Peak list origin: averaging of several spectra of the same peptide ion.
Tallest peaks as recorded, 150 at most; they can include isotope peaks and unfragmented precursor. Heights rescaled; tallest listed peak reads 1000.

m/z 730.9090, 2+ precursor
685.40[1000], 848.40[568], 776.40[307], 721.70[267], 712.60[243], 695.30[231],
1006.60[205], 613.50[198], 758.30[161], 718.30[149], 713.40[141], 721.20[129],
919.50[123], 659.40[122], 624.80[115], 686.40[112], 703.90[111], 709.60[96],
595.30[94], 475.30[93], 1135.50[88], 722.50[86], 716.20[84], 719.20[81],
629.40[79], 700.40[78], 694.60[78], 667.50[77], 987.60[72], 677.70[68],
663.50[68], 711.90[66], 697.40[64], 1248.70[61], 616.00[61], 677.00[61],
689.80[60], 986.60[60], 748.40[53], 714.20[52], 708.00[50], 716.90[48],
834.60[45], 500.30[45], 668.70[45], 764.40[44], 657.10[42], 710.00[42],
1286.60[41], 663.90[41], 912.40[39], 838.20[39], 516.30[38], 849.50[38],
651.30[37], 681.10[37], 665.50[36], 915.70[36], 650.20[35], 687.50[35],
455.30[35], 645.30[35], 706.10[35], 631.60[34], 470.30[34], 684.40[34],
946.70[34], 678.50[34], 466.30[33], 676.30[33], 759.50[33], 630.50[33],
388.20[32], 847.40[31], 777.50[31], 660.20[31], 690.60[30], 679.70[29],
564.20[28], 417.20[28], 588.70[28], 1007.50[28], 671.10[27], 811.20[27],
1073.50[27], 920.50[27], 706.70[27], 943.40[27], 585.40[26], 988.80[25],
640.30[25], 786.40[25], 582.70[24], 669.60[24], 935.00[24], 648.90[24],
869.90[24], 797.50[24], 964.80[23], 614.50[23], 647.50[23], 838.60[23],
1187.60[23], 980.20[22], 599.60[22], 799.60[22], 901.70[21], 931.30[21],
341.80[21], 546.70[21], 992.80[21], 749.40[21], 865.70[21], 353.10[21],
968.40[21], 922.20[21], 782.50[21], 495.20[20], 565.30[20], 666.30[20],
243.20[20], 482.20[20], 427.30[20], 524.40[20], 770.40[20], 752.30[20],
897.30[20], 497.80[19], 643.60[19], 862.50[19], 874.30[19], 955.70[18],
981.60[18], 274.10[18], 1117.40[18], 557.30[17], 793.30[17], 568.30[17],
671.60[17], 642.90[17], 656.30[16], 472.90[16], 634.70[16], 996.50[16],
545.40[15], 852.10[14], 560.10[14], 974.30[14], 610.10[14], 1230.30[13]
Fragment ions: 388.20 = y3, 455.30 = b4, 475.30 = y4, 595.30 = b6-H2O, 613.50 = b6, 614.50 = b6 13C, 624.80 = y11^2, 685.40 = y6, 686.40 = y6 13C, 721.70 = prec-H2O^2, 758.30 = b7-H2O, 776.40 = b7, 777.50 = b7 13C, 848.40 = y7, 849.50 = y7 13C, 919.50 = y8, 920.50 = y8 13C, 986.60 = b9, 1006.60 = y9, 1007.50 = y9 13C, 1073.50 = b10, 1135.50 = y10, 1187.60 = b11, 1248.70 = y11, 1286.60 = b12
First choice: IVLESAYPISNVR - almost certain
PTMs: none; Formula: C66H109N17O20; Matched intensity: 43%; Bonds covered: 10 of 12; From protein: Transcription factor cbf11 (cbf11, O74954); Order taken from the database: I1-V2, P8-I9

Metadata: Sample source (organism): Schizosaccharomyces pombe. Fragmented by CID. Fragment masses are of low resolution, good to about 0.5 m/z.